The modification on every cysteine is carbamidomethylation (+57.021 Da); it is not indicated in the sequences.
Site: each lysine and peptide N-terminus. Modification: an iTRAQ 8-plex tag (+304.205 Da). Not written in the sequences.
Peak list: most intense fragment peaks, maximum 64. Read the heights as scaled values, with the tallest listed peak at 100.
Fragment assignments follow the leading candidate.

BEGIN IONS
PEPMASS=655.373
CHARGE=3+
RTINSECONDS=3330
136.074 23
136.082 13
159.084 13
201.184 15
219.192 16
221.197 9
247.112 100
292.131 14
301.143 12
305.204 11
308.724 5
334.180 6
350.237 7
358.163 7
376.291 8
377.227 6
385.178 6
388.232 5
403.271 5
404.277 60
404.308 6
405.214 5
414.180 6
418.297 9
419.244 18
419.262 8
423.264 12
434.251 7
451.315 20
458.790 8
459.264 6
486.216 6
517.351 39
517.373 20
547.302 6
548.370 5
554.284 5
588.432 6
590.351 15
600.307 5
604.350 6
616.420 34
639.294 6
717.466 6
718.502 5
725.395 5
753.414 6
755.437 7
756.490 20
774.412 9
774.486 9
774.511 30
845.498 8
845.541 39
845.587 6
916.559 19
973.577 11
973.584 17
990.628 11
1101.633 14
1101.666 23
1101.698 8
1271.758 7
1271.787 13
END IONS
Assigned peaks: 247.112 y2 +PM, 459.264 y4 +LV, 404.277 b1 +V, 517.373 b2 +L, 774.511 b5 +VTG, 845.541 b6 +A, 916.559 b7 +A, 973.584 b8 +G, 1101.666 b9 +Q, 1271.758 b11 +IG, 756.490 b5-H2O, 376.291 a1, 588.432 a3, 292.131 internal GYA, 334.180 internal IGY, 405.214 internal IGYA, 136.074 imm. Y
Likeliest peptide: VLVTGAAGQIGYALVPM (confidence 0.99)
Chemical formula: C83[13C]7H150N21[15N]O24S | Monoisotopic mass: 1963.1119 Da | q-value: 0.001 | Cleavage: one end was not made by the enzyme

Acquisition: Sample organism: Arachis hypogaea. Experimental condition: run type: fraction series; material: shell; extract: high-pH reversed-phase peptide fraction; itraq channels: mixed treatment conditions. Digestion of the proteins employed trypsin. MS/MS acquired on TripleTOF 5600.